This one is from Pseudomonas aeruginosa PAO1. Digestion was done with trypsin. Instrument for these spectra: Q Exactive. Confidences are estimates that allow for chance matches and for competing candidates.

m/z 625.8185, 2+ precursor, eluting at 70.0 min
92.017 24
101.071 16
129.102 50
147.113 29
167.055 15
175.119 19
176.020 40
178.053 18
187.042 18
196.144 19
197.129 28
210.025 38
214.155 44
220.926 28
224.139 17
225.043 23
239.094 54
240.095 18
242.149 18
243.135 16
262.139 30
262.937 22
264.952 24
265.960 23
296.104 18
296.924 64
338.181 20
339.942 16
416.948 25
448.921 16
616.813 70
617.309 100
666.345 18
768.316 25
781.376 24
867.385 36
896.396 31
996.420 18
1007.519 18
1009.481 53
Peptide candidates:
1. QLLDDKFEDK [99%]
Formula: C55H87N13O20; Monoisotopic mass: 1249.6190 Da; Precursor error: +2.7 ppm; Matched intensity: 42%; Backbone bonds with an ion: 6 of 9; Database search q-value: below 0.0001; Protein match: DNA-directed RNA polymerase subunit beta (rpoB, Q51561); Residues: 1040-1049; Taxon: Pseudomonas aeruginosa; Observed mass: 1249.622 Da; Residues whose order the peaks leave open: Q1-L2, K6-E8
Assignments:
y1 +K: 147.11
y2 +D: 262.14
y5 +KFE: 666.35
y6 +D: 781.38
y7 +D: 896.40
y8 +L: 1009.48
b2 +QL: 242.15
y1-H2O: 129.10
b2-H2O: 224.14
a1: 101.07
a2: 214.16
precursor-H2O++: 616.81
precursor-NH3++: 617.31